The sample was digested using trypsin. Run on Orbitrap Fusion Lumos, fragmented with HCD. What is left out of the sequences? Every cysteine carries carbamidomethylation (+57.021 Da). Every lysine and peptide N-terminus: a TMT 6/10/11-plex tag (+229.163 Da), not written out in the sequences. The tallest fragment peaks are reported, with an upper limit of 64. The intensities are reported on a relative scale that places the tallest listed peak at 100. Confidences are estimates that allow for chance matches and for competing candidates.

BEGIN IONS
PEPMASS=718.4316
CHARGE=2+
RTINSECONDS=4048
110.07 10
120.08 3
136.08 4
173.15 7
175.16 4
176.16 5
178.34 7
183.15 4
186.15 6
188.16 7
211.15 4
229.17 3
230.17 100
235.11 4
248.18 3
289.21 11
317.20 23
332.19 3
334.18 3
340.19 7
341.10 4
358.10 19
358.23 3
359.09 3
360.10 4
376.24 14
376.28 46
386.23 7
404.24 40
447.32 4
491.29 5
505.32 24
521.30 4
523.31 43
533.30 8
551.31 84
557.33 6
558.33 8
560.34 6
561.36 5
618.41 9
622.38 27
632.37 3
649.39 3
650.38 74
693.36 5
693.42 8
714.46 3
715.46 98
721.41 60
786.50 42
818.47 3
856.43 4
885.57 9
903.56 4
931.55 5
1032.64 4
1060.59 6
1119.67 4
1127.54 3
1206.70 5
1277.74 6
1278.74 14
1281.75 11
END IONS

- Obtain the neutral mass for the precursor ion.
  By the relation M = (m/z − 1.00728) × 2, M is 1434.849 Da.

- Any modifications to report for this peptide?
  None.

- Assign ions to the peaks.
  immonium F: 120.08
int(PL-CO): 183.15
int(PL): 211.15
cleaved tag: 230.17
int(SF): 235.11
a1: 289.21
b1: 317.20
int(SFV): 334.18
int(PLE): 340.19
y4++: 358.23
a2: 376.24
y1: 376.28
b2-H2O: 386.23
b2: 404.24
y2: 505.32
a3: 523.31
b3-H2O: 533.30
b3: 551.31
y8++: 560.34
y3: 618.41
a4: 622.38
b4-H2O: 632.37
b4: 650.38
a5: 693.42
y4: 715.46
b5: 721.41
y5: 786.50
b6: 818.47
y6: 885.57
a7: 903.56
b7: 931.55
y7: 1032.64
b8: 1060.59
y8: 1119.67

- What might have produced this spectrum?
  SSFVAPLEK
Estimated confidence: 99%
Alternatives: none

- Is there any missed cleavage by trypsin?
  No missed cleavages.

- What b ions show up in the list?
  b1, b2, b3, b4, b5, b6, b7 and b8.

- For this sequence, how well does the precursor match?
  From the calculated m/z, 718.4317, an error of -0.1 ppm follows.